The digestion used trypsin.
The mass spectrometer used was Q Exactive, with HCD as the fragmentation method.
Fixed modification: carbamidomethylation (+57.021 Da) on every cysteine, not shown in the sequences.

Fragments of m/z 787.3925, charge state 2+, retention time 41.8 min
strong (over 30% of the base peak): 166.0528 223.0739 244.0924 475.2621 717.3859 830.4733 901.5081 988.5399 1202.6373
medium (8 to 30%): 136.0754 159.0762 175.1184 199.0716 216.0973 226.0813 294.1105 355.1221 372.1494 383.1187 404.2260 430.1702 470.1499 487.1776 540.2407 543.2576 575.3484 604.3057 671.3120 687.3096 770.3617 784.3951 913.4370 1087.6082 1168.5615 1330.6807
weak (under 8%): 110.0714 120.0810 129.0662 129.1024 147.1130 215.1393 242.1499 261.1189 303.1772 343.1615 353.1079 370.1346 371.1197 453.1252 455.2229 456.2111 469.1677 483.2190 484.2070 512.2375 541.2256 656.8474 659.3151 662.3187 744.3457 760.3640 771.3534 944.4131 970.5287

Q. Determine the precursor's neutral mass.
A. Applying (m/z − 1.00728) × 2 yields 1572.770 Da.

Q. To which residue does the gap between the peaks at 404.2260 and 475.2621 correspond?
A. Taking the difference yields 71.0361, in agreement with alanine (A), residue mass 71.0371.

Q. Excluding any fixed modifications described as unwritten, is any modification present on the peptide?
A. No reportable modification.

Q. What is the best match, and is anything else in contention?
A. NEQDVSALLEAGATR
Posterior probability: 0.99

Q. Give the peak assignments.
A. 175.1184 (y1+), 404.2260 (y4+), 475.2621 (y5+), 604.3057 (y6+), 717.3859 (y7+), 830.4733 (y8+), 901.5081 (y9+), 988.5399 (y10+), 1087.6082 (y11+), 1202.6373 (y12+), 1330.6807 (y13+), 244.0924 (b2+), 372.1494 (b3+), 487.1776 (b4+), 970.5287 (y10-H2O+), 656.8474 (y13-H2O++), 226.0813 (b2-H2O+), 355.1221 (b3-NH3+), 469.1677 (b4-H2O+), 470.1499 (b4-NH3+), 216.0973 (a2+), 129.0662 (internal-AG), 159.0762 (internal-SA), 343.1615 (internal-QDV)

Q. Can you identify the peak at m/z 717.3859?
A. The peak at m/z 717.3859 belongs to y7+, i.e. the last 7 residues (LEAGATR), charge 1+.

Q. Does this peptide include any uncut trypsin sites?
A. There are none.